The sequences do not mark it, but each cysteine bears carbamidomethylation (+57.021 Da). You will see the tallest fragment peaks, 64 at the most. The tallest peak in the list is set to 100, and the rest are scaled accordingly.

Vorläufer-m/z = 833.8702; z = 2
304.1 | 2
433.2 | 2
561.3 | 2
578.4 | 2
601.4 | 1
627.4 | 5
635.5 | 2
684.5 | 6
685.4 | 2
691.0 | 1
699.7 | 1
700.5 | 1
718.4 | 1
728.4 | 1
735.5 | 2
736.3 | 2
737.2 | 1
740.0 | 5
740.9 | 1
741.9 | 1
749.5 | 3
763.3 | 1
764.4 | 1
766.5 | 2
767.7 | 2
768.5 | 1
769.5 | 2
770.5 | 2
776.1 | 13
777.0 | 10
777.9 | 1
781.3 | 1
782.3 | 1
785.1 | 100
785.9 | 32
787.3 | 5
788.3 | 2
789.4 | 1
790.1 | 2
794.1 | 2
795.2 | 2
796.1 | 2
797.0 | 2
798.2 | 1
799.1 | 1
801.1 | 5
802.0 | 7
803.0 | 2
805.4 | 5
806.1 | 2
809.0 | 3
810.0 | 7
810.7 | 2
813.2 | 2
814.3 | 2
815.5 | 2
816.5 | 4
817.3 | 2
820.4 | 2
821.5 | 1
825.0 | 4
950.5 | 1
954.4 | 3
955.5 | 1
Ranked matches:
1. VAENGLES(ph)PEKEER | 99%
Modifications: phosphorylation on S8
Monoisotopic mass: 1665.7247 Da
Mass error: +0.7 ppm
Share of listed intensity explained: 51%
Cleavages seen: 6 of 13
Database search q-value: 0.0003
Organism: Mus musculus
Assigned peaks:
* 785.1 = p-H3PO4++
* 776.1 = y13-NH3++
* 684.5 = y11++
* 627.4 = y10++
* 787.3 = y6
* 825.0 = p-H2O++
* 954.4 = y7
* 635.5 = y11-H3PO4++
* 433.2 = y3
* 578.4 = y10-H3PO4++
* 769.5 = y6-H2O
* 304.1 = y2
* 788.3 = y6 isotope
* 955.5 = y7 isotope
* 782.3 = b8-H3PO4

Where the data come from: organism=Mus musculus. Sample details: material: hippocampus; time: 9 months of age; extract: TiO2-enriched phosphopeptides. Protein digestion was performed with trypsin. Run on LTQ Orbitrap Elite, fragmented with CID. Expect fragment mass errors of up to 0.5 m/z.